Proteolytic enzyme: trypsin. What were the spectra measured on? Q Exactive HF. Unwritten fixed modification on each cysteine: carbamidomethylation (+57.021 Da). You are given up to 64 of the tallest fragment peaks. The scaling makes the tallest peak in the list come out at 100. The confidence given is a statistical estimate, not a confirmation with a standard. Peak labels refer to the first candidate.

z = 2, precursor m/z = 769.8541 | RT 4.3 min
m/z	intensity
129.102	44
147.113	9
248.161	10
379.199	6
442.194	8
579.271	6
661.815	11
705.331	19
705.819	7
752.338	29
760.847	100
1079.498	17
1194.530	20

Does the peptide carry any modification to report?
Modifications to report: none.

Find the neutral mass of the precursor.
Evaluating 2 × (m/z − 1.00728) gives 1537.694 Da.

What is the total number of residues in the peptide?
The peptide is 13 residues long.

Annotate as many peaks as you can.
- 147.11: y1
- 248.16: y2
- 379.20: y3
- 579.27: y5
- 1079.50: y9
- 1194.53: y10
- 661.82: y11(2+)
- 705.33: y12(2+)
- 129.10: y1-H2O
- 442.19: b4-H2O
- 760.85: precursor-H2O(2+)

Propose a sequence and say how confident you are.
ESKDNEEKAEMTK, probability 0.99

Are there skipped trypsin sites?
2, namely after K3 and K8.